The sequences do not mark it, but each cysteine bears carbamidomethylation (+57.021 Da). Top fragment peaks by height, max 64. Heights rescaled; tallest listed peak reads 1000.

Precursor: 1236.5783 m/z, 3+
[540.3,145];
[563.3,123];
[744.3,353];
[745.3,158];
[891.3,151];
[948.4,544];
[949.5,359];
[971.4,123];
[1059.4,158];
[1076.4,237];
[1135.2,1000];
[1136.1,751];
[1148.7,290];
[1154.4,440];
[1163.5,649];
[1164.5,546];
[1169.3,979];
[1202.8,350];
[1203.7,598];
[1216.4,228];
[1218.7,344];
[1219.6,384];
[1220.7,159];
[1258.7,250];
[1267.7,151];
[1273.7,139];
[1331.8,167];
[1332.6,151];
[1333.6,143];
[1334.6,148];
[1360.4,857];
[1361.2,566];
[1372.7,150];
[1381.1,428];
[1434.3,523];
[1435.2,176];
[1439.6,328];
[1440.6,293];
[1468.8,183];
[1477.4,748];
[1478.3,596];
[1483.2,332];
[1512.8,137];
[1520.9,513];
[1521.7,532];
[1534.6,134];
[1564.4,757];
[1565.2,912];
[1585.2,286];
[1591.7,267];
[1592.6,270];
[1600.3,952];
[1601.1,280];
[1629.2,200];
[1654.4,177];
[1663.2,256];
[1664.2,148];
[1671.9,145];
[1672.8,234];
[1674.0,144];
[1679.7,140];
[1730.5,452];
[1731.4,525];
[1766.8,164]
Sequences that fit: {"TFGGFASSSFGEQK(+8.01)PTGTFSSGGGSVASQGFGFSSPNK(+8.01)": 0.99}
Theoretical neutral mass: 3706.7147 Da; Error: -0.4 ppm; Intensity explained: 47%; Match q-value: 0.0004; Protein match: Nuclear pore complex protein Nup214 (NUP214, P35658); Position in protein: 1929-1966; Taxon: Homo sapiens; Precursor neutral mass: 3706.713 Da
Labelled peaks: {"y5+": 540.3, "y7+": 744.3, "y8+": 891.3, "y9+": 948.4, "y10+": 1076.4, "y11+": 1163.5, "y16+": 1534.6, "y17+": 1591.7, "y24++": 1135.2, "y27++": 1331.8, "y28++": 1360.4, "y30++": 1477.4, "y31++": 1520.9, "y32++": 1564.4, "y36++": 1730.5, "b14+": 1439.6, "b31++": 1483.2, "b33++": 1585.2, "b35++": 1671.9, "y12-H2O+": 1216.4, "b6-H2O+": 563.3, "b10-H2O+": 971.4, "y10-NH3+ or b21++": 1059.4, "y25++ or y37+++": 1202.8, "b35-NH3++ or b35-H2O++": 1663.2, "y7+ M+1": 745.3, "y9+ M+1": 949.5, "y11+ M+1": 1164.5, "b14+ M+1": 1440.6, "y17+ M+1": 1592.6}

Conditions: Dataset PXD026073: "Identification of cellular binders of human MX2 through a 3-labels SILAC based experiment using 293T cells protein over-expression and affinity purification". Sample origin: Homo sapiens. Recorded for this sample: strain: 293T; material: cell lysate; extract: streptavidin affinity purification. Digested with trypsin. Mass spectrometer used: LTQ Orbitrap Velos. Fragment tolerance: 0.5 m/z.